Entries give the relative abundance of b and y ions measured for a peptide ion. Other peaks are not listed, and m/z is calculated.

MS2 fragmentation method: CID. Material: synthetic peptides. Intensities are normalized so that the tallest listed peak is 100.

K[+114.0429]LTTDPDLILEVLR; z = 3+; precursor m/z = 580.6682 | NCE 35
175.119 9 y1
288.203 10 y2
315.203 9 y5++
356.229 5 b2
371.745 10 y6++
387.271 24 y3
428.287 5 y7++
443.219 2 b7++
457.277 2 b3
485.800 6 y8++
499.761 36 b8++
516.314 68 y4
534.327 10 y9++
556.303 87 b9++
558.325 3 b4
591.840 1 y10++
612.845 43 b10++
629.398 100 y5
673.352 7 b5
677.367 37 b11++
692.888 2 y12++
726.901 25 b12++
742.482 23 y6
749.430 2 y13++
783.443 73 b13++
855.566 1 y7
885.431 8 b7
998.515 21 b8
1111.599 9 b9

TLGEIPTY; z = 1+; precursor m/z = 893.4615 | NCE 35
272.160 2 b3
283.129 7 y2
380.182 100 y3
401.203 15 b4
493.266 12 y4
514.287 59 b5
611.340 4 b6
679.330 4 y6
712.388 11 b7

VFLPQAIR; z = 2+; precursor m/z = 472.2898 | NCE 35
175.119 1 y1
247.144 52 b2
288.203 2 y2
292.679 11 y5++
349.221 33 y6++
359.240 2 y3
360.228 37 b3
422.756 1 y7++
457.281 1 b4
487.299 2 y4
584.352 100 y5
585.340 28 b5
656.377 1 b6
697.436 42 y6
769.461 2 b7
844.504 2 y7

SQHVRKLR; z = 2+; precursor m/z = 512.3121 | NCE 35
175.119 60 y1
216.098 16 b2
288.203 16 y2
336.237 8 y5++
353.157 32 b3
368.714 8 b6++
404.767 56 y6++
416.298 76 y3
425.256 28 b7++
452.225 28 b4
468.796 60 y7++
572.399 8 y4
608.326 36 b5
671.468 16 y5
736.421 28 b6
808.526 8 y6
849.505 100 b7

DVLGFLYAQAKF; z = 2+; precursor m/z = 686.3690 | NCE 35
215.103 2 b2
294.181 5 y2
328.187 6 b3
365.218 3 y3
385.208 3 b4
493.277 6 y4
494.269 1 y8++
522.779 1 y9++
532.277 20 b5
564.314 8 y5
579.321 12 y10++
603.830 100 b11++
628.856 7 y11++
645.361 20 b6
727.377 9 y6
808.424 17 b7
840.461 8 y7
879.461 17 b8
987.530 3 y8
1007.520 10 b9
1044.551 7 y9
1078.557 34 b10
1157.635 2 y10
1206.652 14 b11

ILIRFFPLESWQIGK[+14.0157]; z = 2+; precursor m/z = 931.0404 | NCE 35
331.234 17 y3
340.259 2 b3
459.293 11 y4
487.769 2 y8++
496.361 23 b4
500.821 2 b8++
536.295 2 y9++
565.342 3 b9++
608.858 3 b10++
609.830 1 y10++
643.429 11 b5
645.372 7 y5
683.364 1 y11++
701.898 3 b11++
732.404 69 y6
761.414 7 y12++
765.927 8 b12++
790.497 64 b6
817.956 17 y13++
850.980 4 b14++
861.446 9 y7
874.498 10 y14++
887.550 13 b7
974.531 4 y8
1000.634 26 b8
1071.583 100 y9
1129.677 98 b9
1216.709 30 b10
1218.652 36 y10
1365.720 33 y11
1402.788 33 b11
1530.847 47 b12
1643.931 24 b13
1700.952 18 b14

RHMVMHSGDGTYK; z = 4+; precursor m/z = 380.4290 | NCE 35
142.407 3 b3+++
147.113 46 y1
147.587 5 b2++
155.592 5 y2++
175.430 21 b4+++
213.108 13 b3++
219.110 3 b5+++
234.626 13 y4++
262.642 21 b4++
264.797 41 b6+++
288.800 8 y8+++
292.140 8 y5++
294.167 97 b2
310.176 15 y2
312.815 18 b8+++
328.162 21 b5++
332.480 13 y9+++
351.157 56 b9+++
364.167 97 y7++
365.503 100 y10+++
370.164 21 b10+++
396.691 41 b6++
403.847 38 b11+++
409.183 31 y11+++
411.224 10 y3
425.208 44 b3
432.696 21 y8++
440.207 38 b7++
454.869 13 y12+++
458.201 28 b12+++
468.245 44 y4
498.216 38 y9++
524.276 18 b4
526.232 15 b9++
547.750 59 y10++
554.742 23 b10++
583.272 44 y5
605.266 38 b11++
613.271 23 y11++
640.294 31 y6
655.317 31 b5
727.326 18 y7
864.385 3 y8

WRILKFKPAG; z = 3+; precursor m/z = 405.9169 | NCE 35
147.076 2 y2
228.640 2 b3++
244.129 59 y3
260.150 17 y5++
285.182 4 b4++
324.197 14 y6++
343.188 23 b2
349.229 10 b5++
372.224 59 y4
380.739 49 y7++
422.763 8 b6++
437.281 3 y8++
456.272 30 b3
486.811 38 b7++
515.332 33 y9++
519.293 100 y5
535.337 14 b8++
569.356 96 b4
570.856 51 b9++
647.388 28 y6
697.451 18 b5
844.519 4 b6